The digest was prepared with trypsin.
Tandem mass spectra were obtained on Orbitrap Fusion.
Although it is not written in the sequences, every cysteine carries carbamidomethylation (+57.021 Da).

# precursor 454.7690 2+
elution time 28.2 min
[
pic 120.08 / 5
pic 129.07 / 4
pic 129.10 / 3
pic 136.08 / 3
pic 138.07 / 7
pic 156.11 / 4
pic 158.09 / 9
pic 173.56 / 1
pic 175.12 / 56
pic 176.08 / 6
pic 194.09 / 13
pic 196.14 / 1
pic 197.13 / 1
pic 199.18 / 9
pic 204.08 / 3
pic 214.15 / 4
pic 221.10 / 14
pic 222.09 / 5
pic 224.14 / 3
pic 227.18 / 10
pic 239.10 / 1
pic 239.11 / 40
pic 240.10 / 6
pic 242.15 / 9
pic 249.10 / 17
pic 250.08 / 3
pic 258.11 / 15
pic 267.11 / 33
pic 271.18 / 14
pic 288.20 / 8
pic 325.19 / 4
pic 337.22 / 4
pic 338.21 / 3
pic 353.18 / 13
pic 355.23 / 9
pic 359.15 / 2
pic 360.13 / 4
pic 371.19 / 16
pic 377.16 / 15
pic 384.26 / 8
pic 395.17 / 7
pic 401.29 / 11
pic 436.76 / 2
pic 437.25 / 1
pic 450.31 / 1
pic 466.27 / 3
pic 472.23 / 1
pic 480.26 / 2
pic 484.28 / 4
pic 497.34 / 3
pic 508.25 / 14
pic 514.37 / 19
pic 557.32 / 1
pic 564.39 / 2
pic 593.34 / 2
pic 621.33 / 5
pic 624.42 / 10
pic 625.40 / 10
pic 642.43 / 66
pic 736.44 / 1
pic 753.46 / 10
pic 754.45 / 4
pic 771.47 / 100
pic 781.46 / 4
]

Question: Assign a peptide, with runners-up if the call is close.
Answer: HEQLLIR, 0.99

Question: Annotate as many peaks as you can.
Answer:
* 175.12 = y1
* 288.20 = y2
* 401.29 = y3
* 514.37 = y4
* 642.43 = y5
* 771.47 = y6
* 267.11 = b2
* 395.17 = b3
* 508.25 = b4
* 621.33 = b5
* 158.09 = y1-NH3
* 271.18 = y2-NH3
* 384.26 = y3-NH3
* 497.34 = y4-NH3
* 625.40 = y5-NH3
* 753.46 = y6-H2O
* 754.45 = y6-NH3
* 249.10 = b2-H2O
* 377.16 = b3-H2O
* 239.11 = a2
* 480.26 = a4
* 593.34 = a5
* 199.18 = int LL-CO
* 214.15 = int QL-CO
* 227.18 = int LL
* 240.10 = int EQ-H2O
* 242.15 = int QL
* 258.11 = int EQ
* 353.18 = int EQL-H2O
* 355.23 = int QLL
* 371.19 = int EQL
* 484.28 = int EQLL

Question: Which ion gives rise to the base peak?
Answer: mz=771.47; ion=y6; description=the last 6 residues (EQLLIR), charge 1+